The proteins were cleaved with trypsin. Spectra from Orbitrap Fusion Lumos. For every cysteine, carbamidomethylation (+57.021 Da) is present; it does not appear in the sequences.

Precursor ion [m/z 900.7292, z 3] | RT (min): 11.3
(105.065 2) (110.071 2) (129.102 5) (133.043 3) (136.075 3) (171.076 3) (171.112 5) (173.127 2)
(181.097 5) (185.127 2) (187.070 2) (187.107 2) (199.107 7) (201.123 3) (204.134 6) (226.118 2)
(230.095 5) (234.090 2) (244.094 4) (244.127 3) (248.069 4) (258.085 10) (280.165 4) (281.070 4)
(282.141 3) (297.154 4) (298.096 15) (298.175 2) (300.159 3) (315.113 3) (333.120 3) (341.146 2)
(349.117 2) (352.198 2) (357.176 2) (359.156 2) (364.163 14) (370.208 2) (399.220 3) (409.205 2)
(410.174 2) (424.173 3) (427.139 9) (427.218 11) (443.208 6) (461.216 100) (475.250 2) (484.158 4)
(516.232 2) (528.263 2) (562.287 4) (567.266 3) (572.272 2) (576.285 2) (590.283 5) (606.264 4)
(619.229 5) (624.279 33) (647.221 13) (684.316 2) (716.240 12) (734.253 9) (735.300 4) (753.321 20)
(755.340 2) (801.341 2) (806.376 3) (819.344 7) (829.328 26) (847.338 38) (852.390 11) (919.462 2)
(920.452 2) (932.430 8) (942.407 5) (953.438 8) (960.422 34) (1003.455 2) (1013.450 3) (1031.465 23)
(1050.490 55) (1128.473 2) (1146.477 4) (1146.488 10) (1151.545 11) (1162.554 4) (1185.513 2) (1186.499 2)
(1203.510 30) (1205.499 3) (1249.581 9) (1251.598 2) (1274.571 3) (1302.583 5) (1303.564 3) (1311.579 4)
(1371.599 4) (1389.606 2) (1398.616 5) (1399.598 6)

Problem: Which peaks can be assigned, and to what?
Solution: {"461.216": "y4", "1050.490": "y9", "847.338": "b7", "960.422": "b8", "624.279": "y5", "1203.510": "b11", "829.328": "b7-H2O", "1031.465": "b9", "753.321": "y6", "298.096": "b2", "364.163": "y3", "647.221": "b5", "716.240": "b6-H2O", "427.218": "int. PTVE", "852.390": "y7", "1151.545": "y10", "1146.488": "b10", "427.139": "b3", "734.253": "b6", "953.438": "y8", "932.430": "a8", "199.107": "int. TP", "819.344": "a7", "204.134": "y2", "443.208": "y4-H2O", "1302.583": "b12", "619.229": "a5", "171.112": "int. TP-CO", "590.283": "int. PTVEY", "1398.616": "y12", "129.102": "y1-H2O", "181.097": "int. TP-H2O", "942.407": "b8-H2O", "484.158": "b4", "248.069": "int. SC", "244.094": "int. ADG", "1311.579": "y11", "280.165": "int. PTV-H2O", "1371.599": "b13-H2O", "567.266": "y10-H2O^2", "244.127": "int. GVS", "133.043": "a1", "399.220": "int. TPTV", "201.123": "int. SL", "136.075": "imm. Y", "1013.450": "b9-H2O", "315.113": "b5-H2O^2", "424.173": "b7^2", "185.127": "int. LA", "357.176": "int. LADG", "298.175": "int. PTV", "349.117": "int. SCT", "173.127": "int. SL-CO", "1128.473": "b10-H2O", "187.107": "y2-NH3", "516.232": "b9^2", "187.070": "int. EG", "226.118": "int. GVS-H2O", "1389.606": "b13", "359.156": "int. DGVS", "110.071": "imm. H"}

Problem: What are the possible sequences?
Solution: CHEGYSLLADGVSCTPTVEYPCGK
Certainty: 0.99

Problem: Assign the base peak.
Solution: mz=461.216; ion=y4; description=the last 4 residues (PCGK), charge 1+

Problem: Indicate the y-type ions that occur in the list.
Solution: y2, y3, y4, y5, y6, y7, y8, y9, y10, y11 and y12.